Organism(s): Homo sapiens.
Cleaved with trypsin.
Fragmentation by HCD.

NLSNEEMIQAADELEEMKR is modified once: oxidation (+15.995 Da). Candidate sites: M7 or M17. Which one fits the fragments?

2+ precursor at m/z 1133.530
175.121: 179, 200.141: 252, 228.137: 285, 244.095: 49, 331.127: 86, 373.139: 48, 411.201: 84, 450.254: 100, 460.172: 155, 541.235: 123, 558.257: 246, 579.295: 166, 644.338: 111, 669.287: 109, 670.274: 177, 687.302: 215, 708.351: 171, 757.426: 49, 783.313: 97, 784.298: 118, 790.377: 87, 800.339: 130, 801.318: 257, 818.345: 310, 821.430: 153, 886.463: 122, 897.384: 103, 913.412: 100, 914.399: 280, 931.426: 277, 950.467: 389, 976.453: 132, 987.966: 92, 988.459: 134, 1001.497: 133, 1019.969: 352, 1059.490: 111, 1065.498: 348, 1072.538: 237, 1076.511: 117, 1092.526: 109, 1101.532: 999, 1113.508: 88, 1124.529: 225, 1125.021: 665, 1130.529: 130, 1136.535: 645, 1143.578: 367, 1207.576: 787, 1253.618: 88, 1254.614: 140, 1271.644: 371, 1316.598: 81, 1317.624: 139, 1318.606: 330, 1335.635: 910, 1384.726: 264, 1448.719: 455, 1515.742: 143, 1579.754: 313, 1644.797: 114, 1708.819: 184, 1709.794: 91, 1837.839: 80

With the modification on M17 there is a fit to y9 at 1136.535, y10 at 1207.576 and y11 at 1335.635; with it on M7 there is not. M17 is the modified position, so the peptide reads NLSNEEMIQAADELEEM[+15.9949]KR.

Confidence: 99%
Peak identities: 175.121 (y1); 200.141 (a2); 228.137 (b2); 244.095 (internal NE); 331.127 (internal SNE); 373.139 (internal NEE); 411.201 (b4-H2O); 450.254 (y3); 460.172 (internal SNEE); 541.235 (b5-NH3); 558.257 (b5); 579.295 (y4); 669.287 (b6-H2O); 670.274 (b6-NH3); 687.302 (b6); 708.351 (y5); 757.426 (y6-CH4SO); 790.377 (y13++); 800.339 (b7-H2O); 801.318 (b7-NH3); 818.345 (b7); 821.430 (y6); 913.412 (b8-H2O); 914.399 (b8-NH3); 931.426 (b8); 950.467 (y7); 976.453 (y16++); 987.966 (y17-CH4SO++); 988.459 (y17-CH4SO++ isotope); 1001.497 (y8-CH4SO); 1019.969 (y17++); 1059.490 (b9); 1065.498 (y8); 1072.538 (y9-CH4SO); 1076.511 (y18++); 1101.532 (precursor-CH4SO++); 1113.508 (b10-NH3); 1124.529 (precursor-H2O++); 1125.021 (precursor-NH3++); 1130.529 (b10); 1136.535 (y9); 1143.578 (y10-CH4SO); 1207.576 (y10); 1271.644 (y11-CH4SO); 1316.598 (b12); 1317.624 (y11-H2O); 1318.606 (y11-NH3); 1335.635 (y11); 1384.726 (y12-CH4SO); 1448.719 (y12); 1579.754 (y13); 1644.797 (y14-CH4SO); 1708.819 (y14); 1837.839 (y15)